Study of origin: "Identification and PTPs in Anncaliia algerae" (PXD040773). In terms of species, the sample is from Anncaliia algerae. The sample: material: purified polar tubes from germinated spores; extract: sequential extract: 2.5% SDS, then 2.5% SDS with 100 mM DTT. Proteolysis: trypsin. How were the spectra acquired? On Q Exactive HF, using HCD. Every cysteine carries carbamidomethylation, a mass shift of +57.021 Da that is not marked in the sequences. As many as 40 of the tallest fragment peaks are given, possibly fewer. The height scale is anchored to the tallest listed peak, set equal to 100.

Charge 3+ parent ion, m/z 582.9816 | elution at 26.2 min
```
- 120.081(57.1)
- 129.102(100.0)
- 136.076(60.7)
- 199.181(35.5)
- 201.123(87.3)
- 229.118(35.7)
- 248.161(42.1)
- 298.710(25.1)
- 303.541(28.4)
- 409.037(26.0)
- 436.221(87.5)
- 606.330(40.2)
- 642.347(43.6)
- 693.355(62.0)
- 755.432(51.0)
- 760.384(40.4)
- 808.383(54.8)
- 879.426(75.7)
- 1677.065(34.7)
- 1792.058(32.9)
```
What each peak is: 248.161 = y_2; 436.221 = y_4; 606.330 = y_6; 693.355 = y_7; 808.383 = y_8; 879.426 = y_9; 229.118 = b_2; 642.347 = b_6; 755.432 = b_7; 129.102 = y_1-H2O; 201.123 = a_2
Suggested sequence: VEGDKLIIADSGIGMTK
Estimated confidence: 0.99
Molecular formula: C75H131N19O26S
Explained intensity: 67%
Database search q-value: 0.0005
Species: Anncaliia algerae
Neutral mass: 1745.923 Da
Residues the ladder does not order: V1-E2, G3-L6, G12-I13, G14-M15, T16-K17